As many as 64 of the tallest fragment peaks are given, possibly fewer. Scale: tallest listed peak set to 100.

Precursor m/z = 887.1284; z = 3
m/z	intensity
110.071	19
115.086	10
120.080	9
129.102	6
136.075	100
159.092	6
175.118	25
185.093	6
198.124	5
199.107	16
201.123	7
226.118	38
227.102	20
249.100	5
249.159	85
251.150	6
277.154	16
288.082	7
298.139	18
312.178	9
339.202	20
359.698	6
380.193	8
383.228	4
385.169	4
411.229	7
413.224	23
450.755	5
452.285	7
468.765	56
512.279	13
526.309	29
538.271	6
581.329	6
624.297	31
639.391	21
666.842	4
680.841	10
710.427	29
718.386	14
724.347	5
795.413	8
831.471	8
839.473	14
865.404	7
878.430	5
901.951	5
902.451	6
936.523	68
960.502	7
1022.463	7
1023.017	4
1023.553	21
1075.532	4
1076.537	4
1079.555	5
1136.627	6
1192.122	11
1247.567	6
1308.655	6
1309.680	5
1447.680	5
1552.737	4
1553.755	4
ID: YLPQLLEHIEN(+0.98)GDLSPEAIITHR - 75%
Observed mass: 2658.363 Da
Explained peaks:
* 175.12 = y1+
* 312.18 = y2+
* 413.22 = y3+
* 526.31 = y4+
* 639.39 = y5+
* 710.43 = y6+
* 839.47 = y7+
* 936.52 = y8+
* 468.77 = y8++
* 1023.55 = y9+
* 512.28 = y9++
* 1136.63 = y10+
* 1552.74 = y14+
* 901.95 = y16++
* 1023.02 = y18++
* 1079.56 = y19++
* 1192.12 = y21++
* 277.15 = b2+
* 411.23 = y7-H2O++
* 902.45 = b16-NH3++
* 249.16 = a2+
* 185.09 = internal SP
* 198.12 = internal PQ-CO
* 199.11 = internal PE-CO
* 201.12 = internal LS
* 226.12 = internal PQ
* 227.10 = internal PE
* 251.15 = internal HI
* 288.08 = internal N(+0.98)GD
* 298.14 = internal PEA
* 339.20 = internal LPQ
* 380.19 = internal LEH
* 385.17 = internal SPEA
* 452.29 = internal LPQL
* 581.33 = internal PQLLE
* 718.39 = internal PQLLEH
* 110.07 = immonium H
* 136.08 = immonium Y

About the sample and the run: The digest was prepared with trypsin. Acquired on Q Exactive with HCD.